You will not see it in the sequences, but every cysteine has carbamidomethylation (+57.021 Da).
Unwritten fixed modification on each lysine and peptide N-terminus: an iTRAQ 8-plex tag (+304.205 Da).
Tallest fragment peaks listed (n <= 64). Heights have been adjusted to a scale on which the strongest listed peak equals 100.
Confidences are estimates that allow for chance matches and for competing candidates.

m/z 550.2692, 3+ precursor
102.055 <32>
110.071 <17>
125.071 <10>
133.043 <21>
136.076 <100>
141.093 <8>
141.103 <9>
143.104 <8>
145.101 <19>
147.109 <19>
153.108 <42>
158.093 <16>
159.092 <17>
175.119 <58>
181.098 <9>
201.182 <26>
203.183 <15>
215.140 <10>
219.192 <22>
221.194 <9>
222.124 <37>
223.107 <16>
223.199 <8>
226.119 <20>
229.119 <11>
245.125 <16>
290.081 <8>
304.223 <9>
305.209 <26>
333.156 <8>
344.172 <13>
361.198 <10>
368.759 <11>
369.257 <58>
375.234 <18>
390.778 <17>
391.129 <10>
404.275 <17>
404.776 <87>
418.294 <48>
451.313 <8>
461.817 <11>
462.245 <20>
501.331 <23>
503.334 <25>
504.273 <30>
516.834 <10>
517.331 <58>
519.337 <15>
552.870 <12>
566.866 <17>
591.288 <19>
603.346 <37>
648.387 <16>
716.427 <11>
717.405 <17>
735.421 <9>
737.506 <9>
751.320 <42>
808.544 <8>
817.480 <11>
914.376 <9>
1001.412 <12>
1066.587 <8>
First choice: LTESYCETWR (confidence 99%)
Theoretical neutral mass: 1647.7870 Da
Intensity explained: 37%
Observed mass: 1647.786 Da
Residues the ladder does not order: none
Ion assignments: E immonium 102.06; C(cam) immonium 133.04; Y immonium 136.08; y1-NH3 158.09; W immonium 159.09; y1 175.12; y2-NH3 344.17; y2 361.20; internal CET 391.13; b1 418.29; y3 462.25; b2-H2O 501.33; b2 519.34; y4 591.29; b3 648.39; b4-H2O 717.41; b4 735.42; y5 751.32; y6 914.38; y7 1001.41

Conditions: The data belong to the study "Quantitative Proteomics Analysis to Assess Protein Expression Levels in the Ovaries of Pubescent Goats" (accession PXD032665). Origin (species): Capra hircus. Proteins were cut into peptides with trypsin. Mass spectrometer: Q Exactive HF.